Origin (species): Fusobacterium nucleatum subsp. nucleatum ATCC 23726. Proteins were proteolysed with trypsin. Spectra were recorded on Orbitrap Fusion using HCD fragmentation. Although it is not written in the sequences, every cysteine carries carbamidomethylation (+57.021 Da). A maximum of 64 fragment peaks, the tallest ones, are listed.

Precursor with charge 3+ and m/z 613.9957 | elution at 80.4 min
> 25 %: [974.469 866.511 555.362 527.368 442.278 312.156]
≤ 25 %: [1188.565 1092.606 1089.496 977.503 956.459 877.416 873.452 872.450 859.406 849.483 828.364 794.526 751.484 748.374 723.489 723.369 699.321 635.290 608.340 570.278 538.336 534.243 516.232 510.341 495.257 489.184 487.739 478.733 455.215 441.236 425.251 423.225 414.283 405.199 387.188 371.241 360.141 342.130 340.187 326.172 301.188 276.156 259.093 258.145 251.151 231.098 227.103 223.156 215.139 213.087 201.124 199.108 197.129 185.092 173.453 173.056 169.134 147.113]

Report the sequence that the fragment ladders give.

Precursor m/z 613.9957 at 3+ works out to 1838.965 Da neutral mass.

The y ions, taken from the C-terminus, build up from water plus a proton (19.018):
y1 147.113: +128.095 = K
y2 276.156: +129.043 = E
y3 405.199: +129.043 = E
y4 534.243: +129.044 = E
y5 635.290: +101.047 = T
y6 748.374: +113.084 = L/I
y7 877.416: +129.042 = E
y8 974.469: +97.053 = P
y9 1089.496: +115.027 = D
y10 1188.565: +99.069 = V
Delta mass, final y ion to intact peptide (MH+): 651.41 = a gap of unknown composition

b series, N-terminal end first, starting from the mass of a proton (1.007):
b(n) 371.241: +370.234 = a gap of unknown composition
b(n) 442.278: +71.037 = A
b(n) 555.362: +113.084 = L/I
b(n) 751.484: +196.122 = tentatively P + V, order unknown
b(n) 866.511: +115.027 = D
b(n) 1092.606: +226.095 = tentatively E + P, order unknown

Between the cleavages of b 555.362 and y 1188.565, by the precursor mass: 97.05 = P

The steps fix [370.234]ALPVDPELTEEEK, where a mass stands for residues that they leave open. Leu and Ile weigh the same, so both are written L.

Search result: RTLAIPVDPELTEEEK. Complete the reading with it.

- RTL: calculated 370.233, observed 370.234
Calculated mass 1838.963 Da; observed 1838.965 Da.

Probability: 0.99
Marked peaks: y1+ 147.113, int(PV-CO) 169.134, int(DP-CO) 185.092, int(PV) 197.129, int(PE-CO) 199.108, int(DP) 213.087, int(TL) 215.139, int(PE) 227.103, int(TE) 231.098, y2-H2O+ 258.145, int(EE) 259.093, y2+ 276.156, int(PVD) 312.156, int(PEL) 340.187, int(DPE) 342.130, int(TEE) 360.141, b3+ 371.241, y3-H2O+ 387.188, y3+ 405.199, a4+ 414.283, b4-NH3+ 425.251, int(PELT) 441.236, b4+ 442.278, int(DPEL) 455.215, y8-H2O++ 478.733, y8++ 487.739, int(TEEE) 489.184, y4-H2O+ 516.232, a5+ 527.368, y4+ 534.243, b5-NH3+ 538.336, b5+ 555.362, int(PELTE) 570.278, y5+ 635.290, int(PELTEE) 699.321, a7+ 723.489, y6+ 748.374, b7+ 751.484, b8-NH3+ 849.483, y7-H2O+ 859.406, b8+ 866.511, y7+ 877.416, y8-H2O+ 956.459, y8+ 974.469, y9+ 1089.496, b10+ 1092.606, y10+ 1188.565